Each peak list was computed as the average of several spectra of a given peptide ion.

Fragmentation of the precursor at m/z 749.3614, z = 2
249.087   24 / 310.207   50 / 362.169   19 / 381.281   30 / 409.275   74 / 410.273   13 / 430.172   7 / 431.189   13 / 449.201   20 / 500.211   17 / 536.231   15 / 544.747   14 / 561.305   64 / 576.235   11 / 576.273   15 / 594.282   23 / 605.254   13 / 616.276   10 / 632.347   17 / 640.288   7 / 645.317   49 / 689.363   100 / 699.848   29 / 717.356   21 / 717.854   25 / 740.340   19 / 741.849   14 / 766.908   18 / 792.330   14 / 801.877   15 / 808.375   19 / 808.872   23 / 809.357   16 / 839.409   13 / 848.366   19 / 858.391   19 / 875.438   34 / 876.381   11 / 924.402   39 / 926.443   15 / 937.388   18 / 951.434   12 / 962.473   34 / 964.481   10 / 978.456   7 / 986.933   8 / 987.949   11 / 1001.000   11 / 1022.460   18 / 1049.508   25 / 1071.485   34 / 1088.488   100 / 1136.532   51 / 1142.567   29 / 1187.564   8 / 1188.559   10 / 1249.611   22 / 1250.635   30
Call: TM[Oxidation]ISSSWGAPAAFR
Conf.: 99%
Modified residues: oxidation on M2
Elemental formula: C66H100N18O20S
Share of listed intensity explained: 38%
Bond coverage: 8 of 13
Explained peaks:
- b2, 249.09
- b3, 362.17
- b4-H2O, 431.19
- b4, 449.20
- b5, 536.23
- y5, 561.31
- b6-H2O, 605.25
- y6, 632.35
- y7, 689.36
- precursor-CH4SO 2+, 717.36
- precursor-CH4SO 2+ iso1, 717.85
- precursor-H2O 2+, 740.34
- y8, 875.44
- b9, 937.39
- y9, 962.47
- y10, 1049.51
- y11, 1136.53
- y12, 1249.61

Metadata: Sampled organism(s): Zea mays. The data were collected using CID fragmentation.